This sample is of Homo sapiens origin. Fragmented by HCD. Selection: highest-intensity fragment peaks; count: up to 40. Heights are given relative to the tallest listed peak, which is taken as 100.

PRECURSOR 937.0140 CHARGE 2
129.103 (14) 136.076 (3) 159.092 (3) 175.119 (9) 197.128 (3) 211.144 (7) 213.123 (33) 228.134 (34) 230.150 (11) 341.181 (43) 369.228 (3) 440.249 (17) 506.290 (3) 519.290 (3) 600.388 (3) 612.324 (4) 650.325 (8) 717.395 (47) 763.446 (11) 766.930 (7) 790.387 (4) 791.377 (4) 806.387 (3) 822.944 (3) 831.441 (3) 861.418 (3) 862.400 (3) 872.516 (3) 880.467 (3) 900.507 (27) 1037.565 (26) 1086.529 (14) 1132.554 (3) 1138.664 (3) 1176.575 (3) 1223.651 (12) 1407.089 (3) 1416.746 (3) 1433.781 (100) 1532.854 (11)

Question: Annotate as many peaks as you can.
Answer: 175.119 y(1) +R; 600.388 y(5); 763.446 y(6) +Y; 900.507 y(7) +H; 1037.565 y(8) +H; 519.290 y(8)++; 1223.651 y(9) +W; 612.324 y(9)++; 1433.781 y(11) +PL; 717.395 y(11)++; 1532.854 y(12) +V; 766.930 y(12)++; 213.123 b(2) +(ac)-AV; 341.181 b(3) +Q; 440.249 b(4) +V; 1416.746 y(11)-NH3; 197.128 internal VP; 211.144 internal PL; 228.134 internal VQ; 136.076 imm(Y); 159.092 imm(W)

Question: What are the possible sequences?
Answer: (ac)-AVQVPLWHHYLQAIR (confidence 99%)

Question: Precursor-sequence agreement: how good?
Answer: Against the calculated m/z of 937.0152, the error is -1.3 ppm.

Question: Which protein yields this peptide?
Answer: Protein mab-21-like 4 (MAB21L4, Q08AI8), residues 12 to 26.